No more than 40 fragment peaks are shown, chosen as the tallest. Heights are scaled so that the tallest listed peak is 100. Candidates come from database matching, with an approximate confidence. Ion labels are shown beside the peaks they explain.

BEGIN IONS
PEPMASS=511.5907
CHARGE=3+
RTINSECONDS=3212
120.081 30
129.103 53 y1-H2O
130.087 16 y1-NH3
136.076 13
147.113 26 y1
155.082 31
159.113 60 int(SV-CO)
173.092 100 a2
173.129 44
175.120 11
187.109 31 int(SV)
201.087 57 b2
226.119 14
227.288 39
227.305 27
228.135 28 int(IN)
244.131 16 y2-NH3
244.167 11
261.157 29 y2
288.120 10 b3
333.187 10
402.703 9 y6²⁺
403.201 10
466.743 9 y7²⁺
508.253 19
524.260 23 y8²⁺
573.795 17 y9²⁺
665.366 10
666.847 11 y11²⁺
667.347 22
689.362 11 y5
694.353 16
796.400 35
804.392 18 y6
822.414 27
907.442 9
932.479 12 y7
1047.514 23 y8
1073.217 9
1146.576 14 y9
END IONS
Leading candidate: AESVVDKN(deam)EWINK
Estimated confidence: 99%
Calculated mass: 1531.7518 Da
Bond coverage: 9 of 12
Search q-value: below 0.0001
Precursor neutral mass: 1531.750 Da
Order taken from the database: A1-E2, E9-I11

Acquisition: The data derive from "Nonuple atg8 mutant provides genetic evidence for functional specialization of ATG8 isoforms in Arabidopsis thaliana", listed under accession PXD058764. The analysed material came from Arabidopsis thaliana. Sample conditions: strain: Col-0; material: seedlings, 7-day-old; extract: streptavidin pull-down of biotinylated proteins, on-bead trypsin digest. Digest: trypsin. Mass spectrometer: Orbitrap Exploris 480. Fragmentation method: HCD.